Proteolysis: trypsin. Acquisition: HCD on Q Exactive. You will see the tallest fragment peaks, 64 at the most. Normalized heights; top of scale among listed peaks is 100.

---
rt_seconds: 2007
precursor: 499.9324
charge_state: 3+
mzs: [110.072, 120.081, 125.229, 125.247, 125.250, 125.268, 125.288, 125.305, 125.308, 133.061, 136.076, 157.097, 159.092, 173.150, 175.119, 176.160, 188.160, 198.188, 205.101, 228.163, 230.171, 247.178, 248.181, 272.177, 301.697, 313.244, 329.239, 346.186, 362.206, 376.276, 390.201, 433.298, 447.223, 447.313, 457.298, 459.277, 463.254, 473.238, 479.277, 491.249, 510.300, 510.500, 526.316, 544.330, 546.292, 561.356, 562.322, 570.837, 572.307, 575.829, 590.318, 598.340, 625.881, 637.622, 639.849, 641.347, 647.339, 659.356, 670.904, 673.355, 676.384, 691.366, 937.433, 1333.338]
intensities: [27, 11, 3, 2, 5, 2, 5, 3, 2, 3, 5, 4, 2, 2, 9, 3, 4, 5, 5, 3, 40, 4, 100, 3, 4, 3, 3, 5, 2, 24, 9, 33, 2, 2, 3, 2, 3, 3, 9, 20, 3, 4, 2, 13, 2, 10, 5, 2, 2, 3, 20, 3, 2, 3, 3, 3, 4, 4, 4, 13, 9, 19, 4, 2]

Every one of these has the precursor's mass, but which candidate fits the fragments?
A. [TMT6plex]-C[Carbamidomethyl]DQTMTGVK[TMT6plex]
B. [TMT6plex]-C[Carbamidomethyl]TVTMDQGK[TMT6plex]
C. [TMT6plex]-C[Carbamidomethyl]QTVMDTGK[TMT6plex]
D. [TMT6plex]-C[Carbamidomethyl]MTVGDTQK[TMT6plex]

B, namely [TMT6plex]-C[Carbamidomethyl]TVTMDQGK[TMT6plex]. b and y ions matched in the spectrum: 2 for A, 9 for B, 3 for C and 2 for D.

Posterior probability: 99%
Ions assigned: cleaved tag at 230.171; a1+ at 362.206; y1+ at 376.276; b1+ at 390.201; y2+ at 433.298; a2+ at 463.254; b2-H2O+ at 473.238; b2+ at 491.249; y3-NH3+ at 544.330; y3+ at 561.356; a3+ at 562.322; b3-H2O+ at 572.307; b3+ at 590.318; y4-NH3+ at 659.356; b4-H2O+ at 673.355; y4+ at 676.384; b4+ at 691.366; b6+ at 937.433